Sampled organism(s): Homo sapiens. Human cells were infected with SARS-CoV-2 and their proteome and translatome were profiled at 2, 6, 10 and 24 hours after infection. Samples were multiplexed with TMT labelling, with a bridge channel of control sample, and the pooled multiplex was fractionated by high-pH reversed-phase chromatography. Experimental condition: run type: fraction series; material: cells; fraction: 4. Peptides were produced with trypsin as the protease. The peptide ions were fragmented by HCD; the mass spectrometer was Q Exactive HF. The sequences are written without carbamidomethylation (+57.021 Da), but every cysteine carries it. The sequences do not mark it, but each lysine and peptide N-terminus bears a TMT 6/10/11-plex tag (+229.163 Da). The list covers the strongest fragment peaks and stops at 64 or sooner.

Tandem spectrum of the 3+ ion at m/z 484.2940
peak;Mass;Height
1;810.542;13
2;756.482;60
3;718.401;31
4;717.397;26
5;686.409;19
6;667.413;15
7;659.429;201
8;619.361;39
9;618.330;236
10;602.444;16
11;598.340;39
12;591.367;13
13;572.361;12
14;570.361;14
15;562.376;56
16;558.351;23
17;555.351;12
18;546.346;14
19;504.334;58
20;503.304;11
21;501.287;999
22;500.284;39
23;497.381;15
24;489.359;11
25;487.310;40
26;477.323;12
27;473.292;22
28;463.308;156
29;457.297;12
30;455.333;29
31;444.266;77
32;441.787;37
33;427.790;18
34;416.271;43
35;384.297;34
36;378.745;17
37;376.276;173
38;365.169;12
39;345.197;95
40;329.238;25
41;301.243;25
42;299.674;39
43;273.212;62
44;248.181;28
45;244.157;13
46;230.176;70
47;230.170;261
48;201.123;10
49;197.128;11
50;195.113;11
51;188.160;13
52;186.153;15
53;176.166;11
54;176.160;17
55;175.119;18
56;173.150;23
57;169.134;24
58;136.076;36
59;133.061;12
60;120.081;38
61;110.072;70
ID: DVGPPPPVSK, 99%
Precursor error: +0.3 ppm | Explained intensity: 63% | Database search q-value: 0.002 | Organism: Homo sapiens | Order not shown by the fragments: none
Labelled peaks: b3 (501.287), whole tag (230.170), y4 (659.429), y1 (376.276), y2 (463.308), b1 (345.197), b2 (444.266), y5 (756.482), y3 (562.376), a2 (416.271), b4 (598.340), internal PV-CO (169.134), a3 (473.292), y5^2 (378.745), internal PV (197.128), internal PP (195.113)